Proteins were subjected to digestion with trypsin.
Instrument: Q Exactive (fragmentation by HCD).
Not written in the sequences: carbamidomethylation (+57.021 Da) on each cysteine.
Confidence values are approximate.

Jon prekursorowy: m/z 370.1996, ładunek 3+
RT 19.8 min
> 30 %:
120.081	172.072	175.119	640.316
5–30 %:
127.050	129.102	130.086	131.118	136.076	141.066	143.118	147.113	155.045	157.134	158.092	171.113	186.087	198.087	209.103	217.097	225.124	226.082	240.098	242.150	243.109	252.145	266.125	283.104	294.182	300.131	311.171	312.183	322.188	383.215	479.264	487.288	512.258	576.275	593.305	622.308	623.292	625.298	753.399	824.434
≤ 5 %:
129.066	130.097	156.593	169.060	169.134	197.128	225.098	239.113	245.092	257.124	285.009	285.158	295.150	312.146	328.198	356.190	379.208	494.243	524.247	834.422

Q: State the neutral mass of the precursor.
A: 1107.577 Da, the result of (m/z minus 1.00728) times 3.

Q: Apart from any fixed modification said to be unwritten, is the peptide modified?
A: No modifications to list.

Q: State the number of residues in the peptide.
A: 10 residues.

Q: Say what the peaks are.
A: 175.12 y1+ +R | 156.59 y2++ +H | 383.22 y3+ +A | 512.26 y4+ +E | 640.32 y5+ +Q | 753.40 y6+ +L | 824.43 y7+ +A | 171.11 b2+ +IG | 285.16 b3+ +N | 356.19 b4+ +A | 158.09 y1-NH3+ | 295.15 y2-NH3+ | 494.24 y4-H2O+ | 622.31 y5-H2O+ | 623.29 y5-NH3+ | 312.15 y5-NH3++ | 143.12 a2+ | 328.20 a4+ | 243.11 internal GNA

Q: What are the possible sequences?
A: IGNALQEAHR
Match confidence: almost certain
Competing matches: none

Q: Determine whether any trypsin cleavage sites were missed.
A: None.

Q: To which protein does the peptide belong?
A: Collagen alpha-5(VI) chain (Col6a5, A6H584), residues 110 to 119 (other genes whose proteins hold it: 1).